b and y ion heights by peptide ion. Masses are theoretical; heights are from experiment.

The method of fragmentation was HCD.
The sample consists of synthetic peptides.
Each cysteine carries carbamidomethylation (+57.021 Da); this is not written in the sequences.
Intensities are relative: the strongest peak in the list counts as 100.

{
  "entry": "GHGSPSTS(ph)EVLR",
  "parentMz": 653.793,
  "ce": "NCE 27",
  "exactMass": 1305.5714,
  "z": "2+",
  "peaks": [
  {"mz": 175.119, "intensity": 15, "assignment": "y1"},
  {"mz": 195.088, "intensity": 100, "assignment": "b2"},
  {"mz": 252.109, "intensity": 32, "assignment": "b3"},
  {"mz": 288.203, "intensity": 5, "assignment": "y2"},
  {"mz": 339.141, "intensity": 72, "assignment": "b4"},
  {"mz": 387.271, "intensity": 6, "assignment": "y3"},
  {"mz": 436.194, "intensity": 4, "assignment": "b5"},
  {"mz": 625.282, "intensity": 12, "assignment": "y11++"},
  {"mz": 968.445, "intensity": 33, "assignment": "y8"},
  {"mz": 1055.477, "intensity": 12, "assignment": "y9"},
  {"mz": 1112.498, "intensity": 48, "assignment": "y10"},
  {"mz": 1132.467, "intensity": 4, "assignment": "b11"}
]
}

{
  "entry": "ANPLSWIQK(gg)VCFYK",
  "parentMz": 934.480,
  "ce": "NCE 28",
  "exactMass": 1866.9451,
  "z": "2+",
  "peaks": [
  {"mz": 147.113, "intensity": 5, "assignment": "y1"},
  {"mz": 186.087, "intensity": 10, "assignment": "b2"},
  {"mz": 283.140, "intensity": 14, "assignment": "b3"},
  {"mz": 310.176, "intensity": 8, "assignment": "y2"},
  {"mz": 396.224, "intensity": 10, "assignment": "b4"},
  {"mz": 457.245, "intensity": 5, "assignment": "y3"},
  {"mz": 483.256, "intensity": 6, "assignment": "b5"},
  {"mz": 617.275, "intensity": 21, "assignment": "y4"},
  {"mz": 669.336, "intensity": 6, "assignment": "b6"},
  {"mz": 693.355, "intensity": 3, "assignment": "y9++"},
  {"mz": 716.344, "intensity": 13, "assignment": "y5"},
  {"mz": 736.871, "intensity": 8, "assignment": "y10++"},
  {"mz": 782.420, "intensity": 7, "assignment": "b7"},
  {"mz": 841.940, "intensity": 100, "assignment": "y12++"},
  {"mz": 898.961, "intensity": 2, "assignment": "y13++"},
  {"mz": 910.478, "intensity": 2, "assignment": "b8"},
  {"mz": 958.482, "intensity": 15, "assignment": "y6"},
  {"mz": 1086.540, "intensity": 30, "assignment": "y7"},
  {"mz": 1199.624, "intensity": 30, "assignment": "y8"},
  {"mz": 1251.684, "intensity": 3, "assignment": "b10"},
  {"mz": 1385.703, "intensity": 24, "assignment": "y9"},
  {"mz": 1472.735, "intensity": 32, "assignment": "y10"},
  {"mz": 1585.820, "intensity": 3, "assignment": "y11"},
  {"mz": 1682.872, "intensity": 4, "assignment": "y12"}
]
}

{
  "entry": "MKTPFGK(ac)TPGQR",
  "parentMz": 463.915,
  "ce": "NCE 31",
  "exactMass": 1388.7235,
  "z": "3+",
  "peaks": [
  {"mz": 175.119, "intensity": 16, "assignment": "y1"},
  {"mz": 229.130, "intensity": 23, "assignment": "y4++"},
  {"mz": 260.143, "intensity": 9, "assignment": "b2"},
  {"mz": 279.653, "intensity": 3, "assignment": "y5++"},
  {"mz": 360.199, "intensity": 12, "assignment": "y3"},
  {"mz": 361.190, "intensity": 7, "assignment": "b3"},
  {"mz": 416.723, "intensity": 6, "assignment": "b7++"},
  {"mz": 457.252, "intensity": 100, "assignment": "y4"},
  {"mz": 466.751, "intensity": 2, "assignment": "y8++"},
  {"mz": 515.277, "intensity": 7, "assignment": "y9++"},
  {"mz": 515.773, "intensity": 2, "assignment": "b9++"},
  {"mz": 558.299, "intensity": 19, "assignment": "y5"},
  {"mz": 565.801, "intensity": 3, "assignment": "y10++"},
  {"mz": 629.849, "intensity": 5, "assignment": "y11++"},
  {"mz": 785.426, "intensity": 9, "assignment": "y7"},
  {"mz": 832.439, "intensity": 3, "assignment": "b7"},
  {"mz": 932.495, "intensity": 3, "assignment": "y8"},
  {"mz": 1029.548, "intensity": 3, "assignment": "y9"}
]
}

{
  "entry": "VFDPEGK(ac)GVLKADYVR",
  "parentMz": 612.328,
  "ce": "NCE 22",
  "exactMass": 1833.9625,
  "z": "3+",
  "peaks": [
  {"mz": 247.144, "intensity": 23, "assignment": "b2"},
  {"mz": 362.171, "intensity": 25, "assignment": "b3"},
  {"mz": 437.251, "intensity": 2, "assignment": "y3"},
  {"mz": 623.315, "intensity": 1, "assignment": "y5"},
  {"mz": 624.359, "intensity": 5, "assignment": "y11++"},
  {"mz": 688.880, "intensity": 4, "assignment": "y12++"},
  {"mz": 737.407, "intensity": 100, "assignment": "y13++"},
  {"mz": 794.920, "intensity": 100, "assignment": "y14++"},
  {"mz": 868.454, "intensity": 17, "assignment": "y15++"}
]
}

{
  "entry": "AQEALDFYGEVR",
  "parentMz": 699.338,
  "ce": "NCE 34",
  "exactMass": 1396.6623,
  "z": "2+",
  "peaks": [
  {"mz": 175.119, "intensity": 28, "assignment": "y1"},
  {"mz": 200.103, "intensity": 93, "assignment": "b2"},
  {"mz": 274.187, "intensity": 40, "assignment": "y2"},
  {"mz": 329.146, "intensity": 43, "assignment": "b3"},
  {"mz": 400.183, "intensity": 12, "assignment": "b4"},
  {"mz": 403.230, "intensity": 4, "assignment": "y3"},
  {"mz": 460.251, "intensity": 27, "assignment": "y4"},
  {"mz": 513.267, "intensity": 2, "assignment": "b5"},
  {"mz": 623.315, "intensity": 33, "assignment": "y5"},
  {"mz": 770.383, "intensity": 100, "assignment": "y6"},
  {"mz": 885.410, "intensity": 97, "assignment": "y7"},
  {"mz": 998.494, "intensity": 62, "assignment": "y8"},
  {"mz": 1069.531, "intensity": 66, "assignment": "y9"},
  {"mz": 1198.574, "intensity": 86, "assignment": "y10"}
]
}

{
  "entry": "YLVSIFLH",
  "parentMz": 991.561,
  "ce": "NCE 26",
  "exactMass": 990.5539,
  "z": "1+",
  "peaks": [
  {"mz": 156.077, "intensity": 18, "assignment": "y1"},
  {"mz": 269.161, "intensity": 17, "assignment": "y2"},
  {"mz": 277.155, "intensity": 9, "assignment": "b2"},
  {"mz": 376.223, "intensity": 5, "assignment": "b3"},
  {"mz": 416.229, "intensity": 100, "assignment": "y3"},
  {"mz": 463.255, "intensity": 7, "assignment": "b4"},
  {"mz": 529.313, "intensity": 8, "assignment": "y4"},
  {"mz": 616.345, "intensity": 18, "assignment": "y5"},
  {"mz": 715.414, "intensity": 10, "assignment": "y6"},
  {"mz": 723.408, "intensity": 24, "assignment": "b6"},
  {"mz": 836.492, "intensity": 12, "assignment": "b7"}
]
}

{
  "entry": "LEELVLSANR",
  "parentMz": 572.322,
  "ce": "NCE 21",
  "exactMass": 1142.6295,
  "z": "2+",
  "peaks": [
  {"mz": 175.119, "intensity": 2, "assignment": "y1"},
  {"mz": 243.134, "intensity": 54, "assignment": "b2"},
  {"mz": 289.162, "intensity": 6, "assignment": "y2"},
  {"mz": 360.199, "intensity": 18, "assignment": "y3"},
  {"mz": 372.177, "intensity": 37, "assignment": "b3"},
  {"mz": 447.231, "intensity": 62, "assignment": "y4"},
  {"mz": 451.259, "intensity": 7, "assignment": "y8++"},
  {"mz": 485.261, "intensity": 33, "assignment": "b4"},
  {"mz": 515.780, "intensity": 4, "assignment": "y9++"},
  {"mz": 560.315, "intensity": 100, "assignment": "y5"},
  {"mz": 584.329, "intensity": 44, "assignment": "b5"},
  {"mz": 659.383, "intensity": 54, "assignment": "y6"},
  {"mz": 697.413, "intensity": 20, "assignment": "b6"},
  {"mz": 772.468, "intensity": 23, "assignment": "y7"},
  {"mz": 784.445, "intensity": 5, "assignment": "b7"},
  {"mz": 901.510, "intensity": 48, "assignment": "y8"},
  {"mz": 1030.553, "intensity": 4, "assignment": "y9"}
]
}